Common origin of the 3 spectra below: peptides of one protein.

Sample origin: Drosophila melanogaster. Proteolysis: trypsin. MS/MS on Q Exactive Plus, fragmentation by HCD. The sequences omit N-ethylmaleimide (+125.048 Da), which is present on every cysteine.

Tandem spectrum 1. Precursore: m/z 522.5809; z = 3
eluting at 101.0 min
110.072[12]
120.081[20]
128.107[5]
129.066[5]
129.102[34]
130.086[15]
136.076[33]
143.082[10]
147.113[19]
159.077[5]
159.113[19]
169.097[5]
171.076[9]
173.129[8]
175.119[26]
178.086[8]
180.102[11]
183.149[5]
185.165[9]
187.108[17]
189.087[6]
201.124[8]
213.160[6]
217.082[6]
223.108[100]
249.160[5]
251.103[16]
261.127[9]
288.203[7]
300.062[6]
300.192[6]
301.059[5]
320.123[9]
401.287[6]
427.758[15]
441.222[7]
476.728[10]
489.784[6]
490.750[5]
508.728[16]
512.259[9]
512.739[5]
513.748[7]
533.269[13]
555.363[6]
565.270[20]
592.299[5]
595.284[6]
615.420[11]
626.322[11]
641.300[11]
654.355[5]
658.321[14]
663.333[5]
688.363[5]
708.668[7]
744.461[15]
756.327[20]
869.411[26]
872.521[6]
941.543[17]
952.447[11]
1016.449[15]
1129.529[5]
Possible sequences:
* SYSVIM(+15.99)LDEAHER: 99%
What each peak is:
ion	m/z
imm H	110.072
imm Y	136.076
int(SV-CO)	159.113
int(SV-H2O)	169.097
y1	175.119
int(VI-CO)	185.165
int(SV)	187.108
int(VI)	213.160
a2	223.108
b2	251.103
int(IM(+15.99))	261.127
int(SVI)	300.192
b3-H2O	320.123
y3	441.222
y8-CH4SO++	476.728
y8++	508.728
y4	512.259
y9-CH4SO++	533.269
y9++	565.270
y11-CH4SO++	626.322
y5	641.300
y11++	658.321
y6	756.327
y7	869.411
y8-CH4SO	952.447
y8	1016.449
y9	1129.529

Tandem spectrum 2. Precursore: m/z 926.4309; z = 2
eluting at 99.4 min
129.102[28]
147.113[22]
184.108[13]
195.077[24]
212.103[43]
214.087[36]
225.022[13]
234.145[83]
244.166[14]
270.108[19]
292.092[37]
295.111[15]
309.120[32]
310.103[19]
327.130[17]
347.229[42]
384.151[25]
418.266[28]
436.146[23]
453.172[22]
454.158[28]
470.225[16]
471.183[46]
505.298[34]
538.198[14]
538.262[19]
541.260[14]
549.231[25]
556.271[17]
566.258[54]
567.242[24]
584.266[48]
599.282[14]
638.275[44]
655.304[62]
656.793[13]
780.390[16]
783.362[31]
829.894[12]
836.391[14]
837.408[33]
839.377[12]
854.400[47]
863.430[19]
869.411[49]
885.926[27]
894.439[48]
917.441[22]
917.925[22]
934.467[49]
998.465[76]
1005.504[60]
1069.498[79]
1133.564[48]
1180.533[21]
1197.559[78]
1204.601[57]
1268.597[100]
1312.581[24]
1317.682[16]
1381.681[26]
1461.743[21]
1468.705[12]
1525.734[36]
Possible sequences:
* NPDGSLAQAAM(+15.99)M(+15.99)QSALSK: 99%
What each peak is:
ion	m/z
y1-H2O	129.102
y1	147.113
a2	184.108
b2-NH3	195.077
b2	212.103
y2	234.145
int(PDG)	270.108
b3-H2O	309.120
b3-NH3	310.103
b3	327.130
y3	347.229
b4	384.151
y4	418.266
b5-H2O	453.172
b5-NH3	454.158
int(PDGSL)	470.225
b5	471.183
y5	505.298
int(PDGSLA)	541.260
a6	556.271
b6-H2O	566.258
b6-NH3	567.242
b6	584.266
y11++	599.282
b7-NH3	638.275
b7	655.304
y7	780.390
b8	783.362
b9-H2O	836.391
y17-CH4SO++	837.408
b9	854.400
y8-CH4SO	863.430
y17++	869.411
p-CH4SO++	894.439
p-NH3++	917.925
y9-CH4SO	934.467
y9	998.465
y10-CH4SO	1005.504
y10	1069.498
y11-CH4SO	1133.564
y11-NH3	1180.533
y11	1197.559
y12-CH4SO	1204.601
y12	1268.597
y13-CH4SO	1317.682
y13	1381.681
y15-CH4SO	1461.743
y14	1468.705
y15	1525.734

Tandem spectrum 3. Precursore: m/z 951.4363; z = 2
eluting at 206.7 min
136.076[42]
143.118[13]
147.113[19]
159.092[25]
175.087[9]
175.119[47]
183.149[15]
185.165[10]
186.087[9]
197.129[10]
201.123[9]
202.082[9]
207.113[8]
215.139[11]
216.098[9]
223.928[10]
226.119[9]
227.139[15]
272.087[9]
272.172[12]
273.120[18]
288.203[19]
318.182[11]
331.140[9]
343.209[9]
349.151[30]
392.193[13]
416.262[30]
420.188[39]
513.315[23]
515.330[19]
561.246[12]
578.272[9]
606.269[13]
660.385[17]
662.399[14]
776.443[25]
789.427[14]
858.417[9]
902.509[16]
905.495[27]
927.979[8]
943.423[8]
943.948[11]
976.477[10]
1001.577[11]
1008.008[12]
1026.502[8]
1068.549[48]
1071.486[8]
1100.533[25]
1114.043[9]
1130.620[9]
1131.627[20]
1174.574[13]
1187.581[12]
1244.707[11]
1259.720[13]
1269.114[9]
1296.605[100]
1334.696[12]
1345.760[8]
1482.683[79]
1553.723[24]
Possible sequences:
* FSNAWCYENFVQIR: 99%
What each peak is:
ion	m/z
imm Y	136.076
imm W	159.092
y1	175.119
int(NA)	186.087
int(SN)	202.082
a2	207.113
int(SNA)	273.120
y2	288.203
b3-H2O	331.140
b3	349.151
a4	392.193
y3	416.262
b4	420.188
y4	515.330
a5	578.272
b5	606.269
y5	662.399
y6	776.443
y8	1068.549
y9	1296.605
y10	1482.683
y11	1553.723

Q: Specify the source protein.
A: ATP-dependent RNA helicase DHX8 (pea, A1Z9L3).

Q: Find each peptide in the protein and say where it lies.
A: NPDGSLAQAAMMQSALSK (488-505), SYSVIMLDEAHER (699-711), FSNAWCYENFVQIR (1078-1091).

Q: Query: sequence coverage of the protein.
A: The peptides include 45 of the 1242 residues of the protein (4%).